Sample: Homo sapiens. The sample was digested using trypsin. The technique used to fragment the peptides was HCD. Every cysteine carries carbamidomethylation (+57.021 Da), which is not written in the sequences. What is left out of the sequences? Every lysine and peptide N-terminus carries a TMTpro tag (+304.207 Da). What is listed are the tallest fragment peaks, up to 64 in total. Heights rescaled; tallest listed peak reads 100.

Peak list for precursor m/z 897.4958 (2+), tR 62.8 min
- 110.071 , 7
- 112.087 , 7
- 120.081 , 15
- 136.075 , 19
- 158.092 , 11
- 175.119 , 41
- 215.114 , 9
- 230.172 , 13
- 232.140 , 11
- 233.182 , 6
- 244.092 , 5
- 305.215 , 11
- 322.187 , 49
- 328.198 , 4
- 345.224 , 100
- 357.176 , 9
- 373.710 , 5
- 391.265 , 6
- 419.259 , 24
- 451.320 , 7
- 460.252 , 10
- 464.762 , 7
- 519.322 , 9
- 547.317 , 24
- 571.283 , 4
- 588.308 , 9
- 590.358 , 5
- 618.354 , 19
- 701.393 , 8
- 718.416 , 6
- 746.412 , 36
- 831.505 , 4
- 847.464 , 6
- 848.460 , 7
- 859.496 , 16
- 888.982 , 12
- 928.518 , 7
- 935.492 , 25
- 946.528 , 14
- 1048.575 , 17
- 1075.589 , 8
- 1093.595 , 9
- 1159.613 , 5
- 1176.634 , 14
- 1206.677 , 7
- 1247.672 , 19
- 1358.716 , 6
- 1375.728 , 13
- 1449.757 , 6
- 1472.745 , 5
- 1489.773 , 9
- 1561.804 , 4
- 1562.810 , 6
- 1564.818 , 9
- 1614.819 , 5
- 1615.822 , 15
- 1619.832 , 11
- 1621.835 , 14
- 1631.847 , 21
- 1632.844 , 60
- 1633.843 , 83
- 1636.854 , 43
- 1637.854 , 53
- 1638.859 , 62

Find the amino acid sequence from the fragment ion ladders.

Given a precursor m/z of 897.4958 and a charge of 2+, the neutral mass equals 1792.977 Da.

With water plus a proton (19.018) as the starting point, the y ladder from the C-terminus reads:
y1 175.119: +156.101 = R
y2 232.140: +57.021 = G
y3 345.224: +113.084 = L/I
y4 460.252: +115.028 = D
y5 588.308: +128.056 = Q
y6 701.393: +113.085 = L/I
y7 848.460: +147.067 = F
y8 935.492: +87.032 = S
y9 1048.575: +113.083 = L/I
y10 1176.634: +128.059 = Q
y11 1247.672: +71.038 = A
y12 1375.728: +128.056 = Q
Whole peptide (MH+) minus the last y ion: 418.26 = N with the terminal +304.21

b series from the N-terminal end, starting value H+ (1.007):
b1 419.259: +418.252 = N with the terminal +304.21
b2 547.317: +128.058 = Q
b3 618.354: +71.037 = A
b4 746.412: +128.058 = Q
b5 859.496: +113.084 = L/I
b6 946.528: +87.032 = S
b7 1093.595: +147.067 = F
b8 1206.677: +113.082 = L/I
b10 1449.757: +243.080 = a gap that could be D + Q, or E + N
The whole peptide (MH+ - H2O) lies 326.22 above the last b ion, matching a gap that this step does not resolve

The match is NQAQISFIQDIGR (calculated mass 1792.976 Da). These steps cannot tell L from I.

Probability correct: 0.99
What each peak is: 112.087 = Imm-R-NH3, 120.081 = Imm-F, 158.092 = y1-NH3, 175.119 = y1, 215.114 = y2-NH3, 232.140 = y2, 244.092 = QD internal, 305.215 = cleaved tag, 328.198 = y3-NH3, 345.224 = y3, 357.176 = IQD internal, 391.265 = a1, 419.259 = b1, 460.252 = y4, 519.322 = a2, 547.317 = b2, 571.283 = y5-NH3, 588.308 = y5, 590.358 = a3, 618.354 = b3, 701.393 = y6, 718.416 = a4, 746.412 = b4, 831.505 = a5, 848.460 = y7, 859.496 = b5, 888.982 = parent-NH3 2+, 928.518 = b6-H2O, 935.492 = y8, 946.528 = b6, 1048.575 = y9, 1075.589 = b7-H2O, 1093.595 = b7, 1159.613 = y10-NH3, 1176.634 = y10, 1206.677 = b8, 1247.672 = y11, 1358.716 = y12-NH3, 1375.728 = y12, 1449.757 = b10